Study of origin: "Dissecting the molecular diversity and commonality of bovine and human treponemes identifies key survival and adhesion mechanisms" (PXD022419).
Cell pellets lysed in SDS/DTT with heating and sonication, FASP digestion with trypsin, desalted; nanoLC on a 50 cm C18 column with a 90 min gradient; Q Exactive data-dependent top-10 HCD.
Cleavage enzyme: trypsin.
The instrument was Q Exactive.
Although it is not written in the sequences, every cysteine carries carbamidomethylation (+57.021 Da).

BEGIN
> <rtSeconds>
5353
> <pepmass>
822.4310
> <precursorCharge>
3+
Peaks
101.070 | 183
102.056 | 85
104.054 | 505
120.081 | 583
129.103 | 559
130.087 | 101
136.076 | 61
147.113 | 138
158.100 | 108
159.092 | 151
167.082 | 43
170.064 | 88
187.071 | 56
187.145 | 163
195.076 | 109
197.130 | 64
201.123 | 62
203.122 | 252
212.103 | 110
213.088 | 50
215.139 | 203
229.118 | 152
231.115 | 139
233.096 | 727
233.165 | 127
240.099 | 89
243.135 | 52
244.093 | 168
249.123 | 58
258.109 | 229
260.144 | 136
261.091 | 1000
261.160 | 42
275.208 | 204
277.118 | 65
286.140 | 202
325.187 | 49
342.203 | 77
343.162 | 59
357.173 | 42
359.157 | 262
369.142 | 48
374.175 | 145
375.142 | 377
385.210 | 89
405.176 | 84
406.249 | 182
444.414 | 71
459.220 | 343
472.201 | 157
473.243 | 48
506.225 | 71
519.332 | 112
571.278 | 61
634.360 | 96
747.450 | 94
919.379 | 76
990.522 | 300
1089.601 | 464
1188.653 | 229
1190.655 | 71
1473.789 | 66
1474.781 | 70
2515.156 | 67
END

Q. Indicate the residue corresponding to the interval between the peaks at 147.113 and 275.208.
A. Observed 128.095, residue mass 128.095, matched to lysine (K).

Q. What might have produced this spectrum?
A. MELTQEFIDGLVVNEIDIMKK (0.99)

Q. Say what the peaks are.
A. 101.070 = imm Q | 102.056 = imm E | 104.054 = imm M | 120.081 = imm F | 129.103 = y1-H2O | 130.087 = y1-NH3 | 147.113 = y1 | 187.145 = LT-CO internal | 197.130 = LT-H2O internal | 201.123 = ID-CO internal | 215.139 = LT internal | 229.118 = ID internal | 233.096 = a2 | 233.165 = FI-CO internal | 240.099 = QE-H2O internal | 243.135 = EL internal | 244.093 = NE internal | 249.123 = EF-CO internal | 258.109 = QE internal | 260.144 = MK internal | 261.091 = b2 | 261.160 = FI internal | 275.208 = y2 | 277.118 = EF internal | 286.140 = IDG internal | 342.203 = IDI internal | 343.162 = VNE internal | 359.157 = TQE internal | 374.175 = b3 | 385.210 = DGLV internal | 405.176 = QEF internal | 406.249 = y3 | 472.201 = NEID internal | 473.243 = IDIM internal | 506.225 = TQEF internal | 519.332 = y4 | 634.360 = y5 | 747.450 = y6 | 990.522 = y8 | 1089.601 = y9 | 1473.789 = y13 | 1474.781 = y13 isotope

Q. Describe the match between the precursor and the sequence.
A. The error is +4.8 ppm, given a calculated m/z of 822.4271.